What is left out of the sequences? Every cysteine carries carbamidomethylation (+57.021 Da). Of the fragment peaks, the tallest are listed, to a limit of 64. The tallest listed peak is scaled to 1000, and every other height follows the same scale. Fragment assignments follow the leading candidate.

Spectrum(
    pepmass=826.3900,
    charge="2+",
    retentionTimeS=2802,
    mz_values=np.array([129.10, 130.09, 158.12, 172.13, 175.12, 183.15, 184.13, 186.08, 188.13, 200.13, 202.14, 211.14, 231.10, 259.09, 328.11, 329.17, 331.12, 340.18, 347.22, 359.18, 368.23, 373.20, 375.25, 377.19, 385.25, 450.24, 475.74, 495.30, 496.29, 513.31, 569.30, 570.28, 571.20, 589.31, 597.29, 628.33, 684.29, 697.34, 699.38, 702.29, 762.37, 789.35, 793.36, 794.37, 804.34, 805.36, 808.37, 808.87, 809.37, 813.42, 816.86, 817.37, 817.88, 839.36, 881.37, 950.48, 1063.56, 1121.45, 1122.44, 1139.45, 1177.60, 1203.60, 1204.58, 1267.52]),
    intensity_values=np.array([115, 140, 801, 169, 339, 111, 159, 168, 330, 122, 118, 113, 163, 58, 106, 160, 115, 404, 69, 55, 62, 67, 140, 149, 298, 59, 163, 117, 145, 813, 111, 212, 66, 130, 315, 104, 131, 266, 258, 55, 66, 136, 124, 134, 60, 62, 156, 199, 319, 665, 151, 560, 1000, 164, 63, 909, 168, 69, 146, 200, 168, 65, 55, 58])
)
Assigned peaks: 817.88 precursor-NH3(2+) | 950.48 y8 | 513.31 y4 | 813.42 y7 | 817.37 precursor-H2O(2+) | 175.12 y1 | 385.25 y3 | 697.34 y12(2+) | 699.38 y6 | 1139.45 b10 | 1063.56 y9 | 1177.60 y10 | 839.36 b7 | 231.10 a2 | 475.74 y8(2+) | 496.29 y4-NH3 | 684.29 b6-H2O | 589.31 y10(2+) | 495.30 y4-H2O | 331.12 internal SEN | 211.14 internal PL | 183.15 internal PL-CO | 328.11 b3-H2O | 1121.45 b10-H2O | 571.20 b5-H2O | 368.23 y3-NH3 | 259.09 b2 | 1267.52 b11 | 702.29 b6
Possible peptides:
1) EESENLHNADQPLR: very likely, 90%
Formula: C67H106N22O27
Error: +3.4 ppm
Share of listed intensity explained: 57%
Bond coverage: 9 of 13
Precursor neutral mass: 1650.765 Da
Order not fixed by the main ion series: S3-E4, A9-D10, P12-L13

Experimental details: Species sampled: Homo sapiens. Which fragmentation method? HCD.